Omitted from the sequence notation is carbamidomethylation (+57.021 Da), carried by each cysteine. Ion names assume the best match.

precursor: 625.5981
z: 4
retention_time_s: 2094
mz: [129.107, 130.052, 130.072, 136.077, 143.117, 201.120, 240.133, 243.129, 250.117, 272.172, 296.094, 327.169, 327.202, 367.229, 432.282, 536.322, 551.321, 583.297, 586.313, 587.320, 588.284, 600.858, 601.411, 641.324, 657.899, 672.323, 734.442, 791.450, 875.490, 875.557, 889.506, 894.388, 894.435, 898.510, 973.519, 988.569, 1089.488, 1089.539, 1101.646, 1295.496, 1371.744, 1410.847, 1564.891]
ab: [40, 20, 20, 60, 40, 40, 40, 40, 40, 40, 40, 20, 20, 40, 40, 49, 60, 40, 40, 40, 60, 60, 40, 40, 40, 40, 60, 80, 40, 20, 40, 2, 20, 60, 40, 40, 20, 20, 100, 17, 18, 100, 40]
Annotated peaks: 272.172 is y2; 875.490 is y7; 988.569 is y8; 1101.646 is y9; 551.321 is y9^2+; 600.858 is y10^2+; 1410.847 is y12; 734.442 is y13^2+; 791.450 is y14^2+; 1089.539 is b11; 1564.891 is y14-NH3; 889.506 is y17-NH3^2+; 588.284 is b5-H2O; 136.077 is Imm-Y
Suggested sequence: INYNTVGGVNGPLVILDNVKFPR
Estimated confidence: probable
Modified residues: none
Molecular formula: C114H183N31O32
Precursor error: -0.5 ppm
Matched intensity: 45%
Bonds covered: 8 of 22
Precursor neutral mass: 2498.363 Da
Residues the ladder does not order: I1-V9, P12-L13, D17-F21, P22-R23

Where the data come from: Experimental condition: organism: Schwanniomyces etchellsii; strain: CECT 11406; material: yeast cells. Digestion was done with trypsin. Tandem mass spectra were obtained on TripleTOF 6600+.